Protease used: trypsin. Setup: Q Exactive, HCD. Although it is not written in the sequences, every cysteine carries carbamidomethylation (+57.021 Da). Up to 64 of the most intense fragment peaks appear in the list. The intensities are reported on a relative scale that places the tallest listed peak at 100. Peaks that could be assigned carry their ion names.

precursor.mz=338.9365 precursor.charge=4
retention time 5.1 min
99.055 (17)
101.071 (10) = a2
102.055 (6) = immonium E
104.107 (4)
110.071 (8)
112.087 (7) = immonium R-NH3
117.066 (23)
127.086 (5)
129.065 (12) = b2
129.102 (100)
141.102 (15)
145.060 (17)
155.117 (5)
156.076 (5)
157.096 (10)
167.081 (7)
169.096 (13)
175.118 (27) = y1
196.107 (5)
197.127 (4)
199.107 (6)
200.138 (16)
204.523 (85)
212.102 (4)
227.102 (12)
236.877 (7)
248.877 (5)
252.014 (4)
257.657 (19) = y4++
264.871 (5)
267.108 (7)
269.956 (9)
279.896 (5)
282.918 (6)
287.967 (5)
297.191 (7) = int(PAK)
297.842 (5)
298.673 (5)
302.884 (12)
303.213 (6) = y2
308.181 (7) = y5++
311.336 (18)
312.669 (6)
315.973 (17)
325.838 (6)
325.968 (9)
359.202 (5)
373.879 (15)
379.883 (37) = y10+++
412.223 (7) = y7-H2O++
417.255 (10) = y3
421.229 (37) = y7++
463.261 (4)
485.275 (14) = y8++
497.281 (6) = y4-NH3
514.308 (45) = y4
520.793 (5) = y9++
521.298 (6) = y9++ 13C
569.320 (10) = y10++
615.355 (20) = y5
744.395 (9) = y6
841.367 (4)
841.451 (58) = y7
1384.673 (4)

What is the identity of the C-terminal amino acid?
R, that is, arginine.

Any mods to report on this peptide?
No, none to report.

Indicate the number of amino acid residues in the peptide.
13 residues in total.

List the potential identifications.
#1 AGSPAKPETPNKR 0.99

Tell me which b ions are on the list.
b2.

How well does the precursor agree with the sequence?
The mass error is -2.9 ppm, as the calculated m/z is 338.9375.

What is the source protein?
Unconventional myosin-XVIIIa (Myo18a, A0A4Y5WWJ7), residues 221 to 233.